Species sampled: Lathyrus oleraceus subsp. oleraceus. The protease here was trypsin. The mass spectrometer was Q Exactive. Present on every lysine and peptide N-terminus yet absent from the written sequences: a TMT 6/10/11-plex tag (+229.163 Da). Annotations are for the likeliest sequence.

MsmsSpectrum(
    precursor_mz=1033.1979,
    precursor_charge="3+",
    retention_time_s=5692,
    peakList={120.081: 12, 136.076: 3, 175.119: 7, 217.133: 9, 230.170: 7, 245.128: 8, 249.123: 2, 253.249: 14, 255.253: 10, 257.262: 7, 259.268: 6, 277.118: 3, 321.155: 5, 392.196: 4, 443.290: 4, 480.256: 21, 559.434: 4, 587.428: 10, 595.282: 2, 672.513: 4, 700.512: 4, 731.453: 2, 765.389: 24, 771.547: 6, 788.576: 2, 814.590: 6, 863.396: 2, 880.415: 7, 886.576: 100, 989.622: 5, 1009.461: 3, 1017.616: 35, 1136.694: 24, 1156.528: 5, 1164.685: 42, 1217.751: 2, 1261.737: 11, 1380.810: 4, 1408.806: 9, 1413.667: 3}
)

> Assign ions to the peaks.
120.081 imm(F) | 136.076 imm(Y) | 175.119 y1 | 217.133 internal-FP-CO | 230.170 intact tag | 245.128 internal-FP | 249.123 internal-FE-CO | 277.118 internal-FE | 321.155 y2-NH3 | 392.196 y3-NH3 | 480.256 y4 | 559.434 a1 | 587.428 b1 | 595.282 y5 | 672.513 a2 | 700.512 b2 | 765.389 y7 | 771.547 b3 | 863.396 y8-NH3 | 880.415 y8 | 886.576 b4 | 989.622 a5 | 1009.461 y9 | 1017.616 b5 | 1136.694 a6 | 1156.528 y10 | 1164.685 b6 | 1261.737 b7 | 1380.810 a8 | 1408.806 b8 | 1413.667 y13

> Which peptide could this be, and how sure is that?
KIADMFPFFEGTVFEN(deam)GIDAAYR
Confidence in the match: very high

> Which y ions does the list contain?
y1, y4, y5, y7, y8, y9, y10 and y13.